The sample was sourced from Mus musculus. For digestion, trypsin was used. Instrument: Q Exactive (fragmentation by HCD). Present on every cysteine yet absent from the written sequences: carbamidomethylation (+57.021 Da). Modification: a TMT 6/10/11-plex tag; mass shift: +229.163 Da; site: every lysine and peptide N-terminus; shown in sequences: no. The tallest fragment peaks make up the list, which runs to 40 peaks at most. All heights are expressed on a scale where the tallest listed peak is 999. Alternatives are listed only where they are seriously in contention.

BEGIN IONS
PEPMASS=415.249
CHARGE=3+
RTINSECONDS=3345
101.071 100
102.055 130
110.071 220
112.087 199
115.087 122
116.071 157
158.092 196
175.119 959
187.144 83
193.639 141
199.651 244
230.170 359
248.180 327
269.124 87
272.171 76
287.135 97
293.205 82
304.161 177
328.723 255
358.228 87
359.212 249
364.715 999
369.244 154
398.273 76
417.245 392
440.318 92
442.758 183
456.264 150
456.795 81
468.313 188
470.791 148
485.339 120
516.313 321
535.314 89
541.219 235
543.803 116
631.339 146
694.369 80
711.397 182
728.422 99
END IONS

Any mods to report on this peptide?
The answer is no.

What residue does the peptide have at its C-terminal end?
Arginine [R].

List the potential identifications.
RVQDVIER
Match probability: 99%

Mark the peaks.
imm Q at 101.071, imm E at 102.055, imm R-NH3 at 112.087, y1-NH3 at 158.092, y1 at 175.119, b1(2+) at 193.639, tag ion at 230.170, y2-NH3 at 287.135, y2 at 304.161, b4(2+) at 364.715, y3 at 417.245, b2-NH3 at 468.313, b6(2+) at 470.791, b2 at 485.339, y4 at 516.313, b7(2+) at 535.314, y5 at 631.339, b4-NH3 at 711.397, b4 at 728.422

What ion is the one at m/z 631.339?
It is y5 at m/z 631.339: the last 5 residues (DVIER), charge 1+.

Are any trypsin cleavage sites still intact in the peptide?
1 (after R1).

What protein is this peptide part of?
Disintegrin and metalloproteinase domain-containing protein 17 (Adam17, Q9Z0F8), residues 644 to 651.